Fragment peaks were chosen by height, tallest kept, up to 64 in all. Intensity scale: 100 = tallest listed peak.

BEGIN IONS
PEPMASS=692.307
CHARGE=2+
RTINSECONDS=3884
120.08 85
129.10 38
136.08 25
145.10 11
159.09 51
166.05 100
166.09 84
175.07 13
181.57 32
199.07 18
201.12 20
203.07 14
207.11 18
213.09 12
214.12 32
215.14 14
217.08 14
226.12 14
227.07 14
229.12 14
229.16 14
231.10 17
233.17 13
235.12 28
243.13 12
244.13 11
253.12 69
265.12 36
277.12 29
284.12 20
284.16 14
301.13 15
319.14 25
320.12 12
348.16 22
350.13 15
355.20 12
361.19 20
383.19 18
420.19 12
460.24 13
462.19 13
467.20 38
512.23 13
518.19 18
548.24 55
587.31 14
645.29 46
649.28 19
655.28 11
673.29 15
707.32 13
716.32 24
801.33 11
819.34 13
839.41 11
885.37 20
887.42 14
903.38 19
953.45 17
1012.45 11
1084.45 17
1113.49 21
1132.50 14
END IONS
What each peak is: 166.09 -> y1+ | 253.12 -> y2+ | 839.41 -> y7+ | 953.45 -> y8+ | 673.29 -> b5+ | 903.38 -> b7+ | 350.13 -> y3-H2O+ | 227.07 -> b2-H2O+ | 655.28 -> b5-H2O+ | 885.37 -> b7-H2O+ | 1113.49 -> b9-H2O+ | 217.08 -> a2+ | 120.08 -> imm F | 159.09 -> imm W
Leading candidate: EDWNKTELDSF - 0.99
PTMs: none
Chemical formula: C61H86N14O23
Monoisotopic mass: 1382.5990 Da
Cleavages seen: 6 of 10
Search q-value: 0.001
Protein: 6-phosphogluconate dehydrogenase, decarboxylating (PGD, P52209)
Protein's organism: Homo sapiens
Observed mass: 1382.599 Da
Order not fixed by the main ion series: E1-W3, T6-E7, L8-D9

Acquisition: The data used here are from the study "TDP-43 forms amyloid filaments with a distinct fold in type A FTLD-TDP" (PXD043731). Species sampled: Homo sapiens. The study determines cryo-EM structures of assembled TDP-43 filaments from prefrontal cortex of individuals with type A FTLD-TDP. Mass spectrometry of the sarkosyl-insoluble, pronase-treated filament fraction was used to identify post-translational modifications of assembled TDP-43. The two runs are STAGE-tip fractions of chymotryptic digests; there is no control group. The digestion used chymotrypsin. The spectra come from Orbitrap Eclipse, and fragmentation was by HCD.